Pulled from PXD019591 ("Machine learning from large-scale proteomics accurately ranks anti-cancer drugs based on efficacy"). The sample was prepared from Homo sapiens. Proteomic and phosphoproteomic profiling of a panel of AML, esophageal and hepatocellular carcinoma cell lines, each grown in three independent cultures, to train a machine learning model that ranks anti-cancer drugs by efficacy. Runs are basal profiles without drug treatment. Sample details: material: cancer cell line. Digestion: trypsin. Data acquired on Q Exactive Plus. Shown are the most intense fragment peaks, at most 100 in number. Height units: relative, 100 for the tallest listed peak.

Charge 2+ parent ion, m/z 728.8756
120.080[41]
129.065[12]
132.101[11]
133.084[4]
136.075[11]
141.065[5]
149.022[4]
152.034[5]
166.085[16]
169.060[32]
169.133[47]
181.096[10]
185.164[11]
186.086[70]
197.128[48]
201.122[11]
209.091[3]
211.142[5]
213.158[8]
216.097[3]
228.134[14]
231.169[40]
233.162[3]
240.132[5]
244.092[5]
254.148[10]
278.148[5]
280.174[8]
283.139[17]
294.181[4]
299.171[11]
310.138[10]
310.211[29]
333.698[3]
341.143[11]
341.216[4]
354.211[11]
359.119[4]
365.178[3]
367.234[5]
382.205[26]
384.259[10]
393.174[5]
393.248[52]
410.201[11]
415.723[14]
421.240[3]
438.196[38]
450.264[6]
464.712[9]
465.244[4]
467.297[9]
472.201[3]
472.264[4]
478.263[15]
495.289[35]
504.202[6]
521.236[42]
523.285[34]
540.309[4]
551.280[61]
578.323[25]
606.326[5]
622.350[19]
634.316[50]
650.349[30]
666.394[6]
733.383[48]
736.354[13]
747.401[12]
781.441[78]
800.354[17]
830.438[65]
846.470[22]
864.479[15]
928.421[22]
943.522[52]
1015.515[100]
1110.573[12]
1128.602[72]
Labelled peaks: y1 132.101 | b2-17 169.060 | b2 186.086 | y2-18 213.158 | y2 231.169 | b3 283.139 | internal PPD 310.138 | internal PVL 310.211 | internal PDQ 341.143 | internal QLV 341.216 | a4 354.211 | b4-17 365.178 | b4 382.205 | internal PPDQ 438.196 | a5 467.297 | b5-17 478.263 | b5 495.289 | internal PPDQL 551.280 | b6-98 578.323 | internal PPDQLV 650.349 | y7 781.441 | y8-98 864.479 | b10-98 1015.515 | b11-98 1128.602
Shortlist:
- GQPVLT[Phospho]PPDQLVI | confident, 99%
Modified residues: phosphorylation on T6
Mass error: -0.5 ppm
Explained intensity: 46%
Cleavages seen: 7 of 12
Taxon: Homo sapiens
Neutral mass: 1455.737 Da
Specificity: one end was not made by the enzyme